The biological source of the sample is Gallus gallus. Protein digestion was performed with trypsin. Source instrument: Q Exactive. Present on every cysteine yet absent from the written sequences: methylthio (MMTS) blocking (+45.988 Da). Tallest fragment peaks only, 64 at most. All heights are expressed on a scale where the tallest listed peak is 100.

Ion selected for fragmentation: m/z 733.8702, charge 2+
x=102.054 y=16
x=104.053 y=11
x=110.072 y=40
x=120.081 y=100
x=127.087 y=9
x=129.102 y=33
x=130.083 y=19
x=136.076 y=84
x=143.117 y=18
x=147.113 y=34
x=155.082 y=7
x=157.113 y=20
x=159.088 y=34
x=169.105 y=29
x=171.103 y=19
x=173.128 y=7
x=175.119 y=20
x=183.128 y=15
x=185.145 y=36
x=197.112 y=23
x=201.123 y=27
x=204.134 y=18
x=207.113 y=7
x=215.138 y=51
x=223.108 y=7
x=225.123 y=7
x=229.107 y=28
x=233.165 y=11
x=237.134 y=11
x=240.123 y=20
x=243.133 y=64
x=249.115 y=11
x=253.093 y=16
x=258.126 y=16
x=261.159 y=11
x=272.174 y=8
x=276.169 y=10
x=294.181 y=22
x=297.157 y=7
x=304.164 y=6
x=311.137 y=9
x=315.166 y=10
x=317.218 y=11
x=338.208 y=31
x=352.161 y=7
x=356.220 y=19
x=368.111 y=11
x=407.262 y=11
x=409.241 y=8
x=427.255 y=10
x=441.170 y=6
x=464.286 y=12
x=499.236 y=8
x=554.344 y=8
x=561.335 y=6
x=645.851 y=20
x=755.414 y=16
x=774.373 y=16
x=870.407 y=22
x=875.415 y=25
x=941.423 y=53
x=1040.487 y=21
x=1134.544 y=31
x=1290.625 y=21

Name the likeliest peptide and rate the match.
ELLAVACEQFLGK
Probability: 99%

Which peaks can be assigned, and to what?
102.054 a1, 120.081 imm. F, 129.102 y1-18, 147.113 y1, 204.134 y2, 215.138 a2, 225.123 b2-18, 243.133 b2, 317.218 y3, 338.208 b3-18, 356.220 b3, 409.241 b4-18, 427.255 b4, 464.286 y4, 941.423 y8, 1040.487 y9

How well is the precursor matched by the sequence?
From the calculated m/z, 733.8727, an error of -3.4 ppm follows.

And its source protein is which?
Flotillin (FLOT2, A0A8V1AMJ3), residues 145 to 157.

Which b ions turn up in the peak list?
b2, b3 and b4.